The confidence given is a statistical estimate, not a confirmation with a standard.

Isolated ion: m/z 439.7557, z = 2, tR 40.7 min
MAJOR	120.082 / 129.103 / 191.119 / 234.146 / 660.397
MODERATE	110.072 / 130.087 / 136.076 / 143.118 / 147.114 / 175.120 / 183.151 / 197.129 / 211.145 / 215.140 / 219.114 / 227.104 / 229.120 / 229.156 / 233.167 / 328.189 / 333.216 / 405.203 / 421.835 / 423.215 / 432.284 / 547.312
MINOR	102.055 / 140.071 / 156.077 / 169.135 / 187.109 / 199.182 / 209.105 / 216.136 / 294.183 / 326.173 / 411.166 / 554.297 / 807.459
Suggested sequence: AFLDVVSK (confidence 0.99)
Modifications: none
Chemical formula: C41H67N9O12
Calculated monoisotopic mass: 877.4909 Da
Precursor error: +6.7 ppm
Matched intensity: 73%
Bond coverage: 7 of 7
Cleavage: one end was not made by the enzyme
Residues the ladder does not order: none
Ions assigned:
120.082  imm F
129.103  y1-H2O
130.087  y1-NH3
147.114  y1
187.109  VS internal
191.119  a2
216.136  y2-H2O
219.114  b2
229.120  LD internal
234.146  y2
328.189  LDV internal
333.216  y3
432.284  y4
547.312  y5
660.397  y6
807.459  y7

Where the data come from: Recorded for this sample: run type: standard; material: synthetic tryptic peptide pool. Mass spectrometer: Orbitrap Fusion ETD. Fragmentation method: HCD. These are synthetic peptides, not a digest.